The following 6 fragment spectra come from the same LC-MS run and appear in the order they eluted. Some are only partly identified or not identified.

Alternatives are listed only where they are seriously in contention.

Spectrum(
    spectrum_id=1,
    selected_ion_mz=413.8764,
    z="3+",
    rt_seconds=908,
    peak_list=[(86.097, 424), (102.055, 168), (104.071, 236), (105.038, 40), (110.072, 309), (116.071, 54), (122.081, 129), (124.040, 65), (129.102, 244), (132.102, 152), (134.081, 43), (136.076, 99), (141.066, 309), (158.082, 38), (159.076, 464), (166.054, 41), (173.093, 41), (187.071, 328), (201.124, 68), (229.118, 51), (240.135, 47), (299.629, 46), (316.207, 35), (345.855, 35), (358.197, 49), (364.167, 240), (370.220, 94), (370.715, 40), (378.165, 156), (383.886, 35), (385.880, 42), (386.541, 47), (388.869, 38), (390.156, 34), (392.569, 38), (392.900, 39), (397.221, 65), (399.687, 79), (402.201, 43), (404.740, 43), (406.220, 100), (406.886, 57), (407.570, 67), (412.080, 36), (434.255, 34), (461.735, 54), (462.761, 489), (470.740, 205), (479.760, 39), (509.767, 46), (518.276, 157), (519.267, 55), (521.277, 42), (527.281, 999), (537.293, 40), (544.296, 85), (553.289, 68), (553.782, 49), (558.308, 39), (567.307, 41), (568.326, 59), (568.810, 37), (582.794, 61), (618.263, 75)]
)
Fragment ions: none
Peptide: not identified

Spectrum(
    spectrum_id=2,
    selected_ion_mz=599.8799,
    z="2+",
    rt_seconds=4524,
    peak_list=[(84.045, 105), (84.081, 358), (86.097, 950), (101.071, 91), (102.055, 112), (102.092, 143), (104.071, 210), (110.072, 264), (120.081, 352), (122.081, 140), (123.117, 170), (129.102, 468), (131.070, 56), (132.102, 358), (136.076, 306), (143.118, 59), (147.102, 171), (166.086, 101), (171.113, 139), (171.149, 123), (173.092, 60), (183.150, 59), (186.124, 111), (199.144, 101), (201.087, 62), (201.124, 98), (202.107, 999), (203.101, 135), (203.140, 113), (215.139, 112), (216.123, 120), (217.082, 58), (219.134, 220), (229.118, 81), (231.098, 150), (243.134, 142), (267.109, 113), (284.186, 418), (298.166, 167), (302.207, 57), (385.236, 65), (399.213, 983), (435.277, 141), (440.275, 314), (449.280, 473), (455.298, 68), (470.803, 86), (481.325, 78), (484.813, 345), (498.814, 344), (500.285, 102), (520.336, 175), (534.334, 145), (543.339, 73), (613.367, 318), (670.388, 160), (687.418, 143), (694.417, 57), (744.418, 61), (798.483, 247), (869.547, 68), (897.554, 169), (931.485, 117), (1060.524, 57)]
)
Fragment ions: y1 132.102, y2 203.140, y3 302.207, b4 500.285, b5 613.367, b6 670.388, b7 798.483, b8 897.554, b8^2+ 449.280, b9^2+ 498.814, b10^2+ 534.334, b8-H2O^2+ 440.275, Imm-E-H2O 84.045, Imm-K-NH3 84.081, Imm-L/I 86.097, Imm-E 102.055
Peptide: RETLLGKVVAL (very high, 98%)
Chemical formula: C54H99N15O15
Intensity explained: 34%
Organism: Homo sapiens

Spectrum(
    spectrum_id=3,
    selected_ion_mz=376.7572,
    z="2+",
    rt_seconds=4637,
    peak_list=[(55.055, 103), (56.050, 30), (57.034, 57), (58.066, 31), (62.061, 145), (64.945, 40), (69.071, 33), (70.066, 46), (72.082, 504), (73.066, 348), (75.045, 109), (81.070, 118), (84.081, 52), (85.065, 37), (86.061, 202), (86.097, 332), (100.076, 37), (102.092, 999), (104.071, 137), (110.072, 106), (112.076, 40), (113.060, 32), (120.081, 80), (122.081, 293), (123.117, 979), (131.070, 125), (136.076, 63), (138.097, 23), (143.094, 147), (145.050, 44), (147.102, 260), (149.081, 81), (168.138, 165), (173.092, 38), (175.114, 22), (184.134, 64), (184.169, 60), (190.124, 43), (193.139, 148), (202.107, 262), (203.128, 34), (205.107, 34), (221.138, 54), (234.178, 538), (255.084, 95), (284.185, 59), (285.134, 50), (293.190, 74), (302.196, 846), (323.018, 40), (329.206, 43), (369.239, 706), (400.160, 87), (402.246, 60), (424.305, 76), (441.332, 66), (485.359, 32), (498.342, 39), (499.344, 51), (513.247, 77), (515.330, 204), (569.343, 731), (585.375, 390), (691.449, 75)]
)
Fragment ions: none
Peptide: none found

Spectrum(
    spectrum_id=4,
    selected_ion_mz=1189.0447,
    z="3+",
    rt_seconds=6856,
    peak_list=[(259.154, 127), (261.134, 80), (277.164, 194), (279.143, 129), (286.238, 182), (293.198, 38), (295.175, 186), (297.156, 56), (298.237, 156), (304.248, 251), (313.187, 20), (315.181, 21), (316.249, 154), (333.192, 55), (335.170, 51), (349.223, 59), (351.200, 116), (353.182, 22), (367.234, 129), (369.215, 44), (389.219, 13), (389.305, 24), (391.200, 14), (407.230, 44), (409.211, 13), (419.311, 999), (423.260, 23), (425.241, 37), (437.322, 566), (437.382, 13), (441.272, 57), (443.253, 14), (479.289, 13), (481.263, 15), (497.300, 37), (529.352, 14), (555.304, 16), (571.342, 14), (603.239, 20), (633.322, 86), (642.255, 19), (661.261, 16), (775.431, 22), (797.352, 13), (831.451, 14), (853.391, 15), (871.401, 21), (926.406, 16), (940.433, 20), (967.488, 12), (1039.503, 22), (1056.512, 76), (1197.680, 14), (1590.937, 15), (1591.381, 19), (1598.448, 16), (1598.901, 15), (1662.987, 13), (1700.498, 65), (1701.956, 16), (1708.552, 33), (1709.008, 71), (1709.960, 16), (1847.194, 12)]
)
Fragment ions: none
Peptide: no confident match

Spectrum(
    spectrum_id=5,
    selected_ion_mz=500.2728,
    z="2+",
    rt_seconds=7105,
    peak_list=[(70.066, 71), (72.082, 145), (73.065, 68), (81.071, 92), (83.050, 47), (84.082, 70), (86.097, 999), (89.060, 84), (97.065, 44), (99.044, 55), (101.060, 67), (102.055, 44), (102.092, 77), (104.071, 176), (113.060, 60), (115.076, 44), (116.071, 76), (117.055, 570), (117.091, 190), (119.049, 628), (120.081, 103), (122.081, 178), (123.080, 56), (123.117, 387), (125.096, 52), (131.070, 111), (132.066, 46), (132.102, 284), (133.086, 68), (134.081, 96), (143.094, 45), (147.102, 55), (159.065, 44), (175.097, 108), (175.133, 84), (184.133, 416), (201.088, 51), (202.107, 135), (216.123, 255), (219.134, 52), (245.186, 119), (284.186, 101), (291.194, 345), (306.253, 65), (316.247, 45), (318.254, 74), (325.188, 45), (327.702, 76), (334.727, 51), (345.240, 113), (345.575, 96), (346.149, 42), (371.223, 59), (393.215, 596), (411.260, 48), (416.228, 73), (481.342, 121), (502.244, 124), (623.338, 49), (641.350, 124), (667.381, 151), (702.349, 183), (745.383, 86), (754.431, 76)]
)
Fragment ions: none
Peptide: none found

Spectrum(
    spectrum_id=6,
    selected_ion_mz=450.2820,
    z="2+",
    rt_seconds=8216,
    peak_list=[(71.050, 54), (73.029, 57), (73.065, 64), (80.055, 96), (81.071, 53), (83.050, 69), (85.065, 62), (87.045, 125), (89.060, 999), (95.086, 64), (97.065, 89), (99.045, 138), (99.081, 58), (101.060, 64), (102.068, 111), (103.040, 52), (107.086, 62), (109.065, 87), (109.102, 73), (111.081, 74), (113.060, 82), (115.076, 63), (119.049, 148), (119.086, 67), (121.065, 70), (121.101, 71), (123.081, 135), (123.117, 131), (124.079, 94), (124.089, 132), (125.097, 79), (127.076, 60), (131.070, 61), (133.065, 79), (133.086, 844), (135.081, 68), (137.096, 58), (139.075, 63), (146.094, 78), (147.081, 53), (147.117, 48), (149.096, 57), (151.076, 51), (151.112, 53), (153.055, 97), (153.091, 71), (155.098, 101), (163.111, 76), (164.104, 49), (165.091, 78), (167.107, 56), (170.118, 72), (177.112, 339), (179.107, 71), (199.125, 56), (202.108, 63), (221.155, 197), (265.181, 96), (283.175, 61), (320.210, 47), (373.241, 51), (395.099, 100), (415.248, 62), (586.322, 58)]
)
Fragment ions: none
Peptide: none found

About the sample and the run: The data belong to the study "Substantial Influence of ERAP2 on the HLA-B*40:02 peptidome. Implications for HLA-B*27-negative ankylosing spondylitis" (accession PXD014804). The biological material was derived from Homo sapiens. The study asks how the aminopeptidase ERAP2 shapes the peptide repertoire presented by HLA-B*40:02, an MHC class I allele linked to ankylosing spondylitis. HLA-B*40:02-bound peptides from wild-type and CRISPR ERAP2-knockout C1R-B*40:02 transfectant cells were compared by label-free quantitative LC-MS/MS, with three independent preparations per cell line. Sample details: strain: HMy2.C1R transfected with HLA-B*40:02; material: B lymphoblastoid cells; extract: HLA class I-bound peptides (W6/32 immunoaffinity, acid elution). Data were acquired on peptides that had not been treated with a protease. Instrument: Q Exactive; fragmentation: HCD.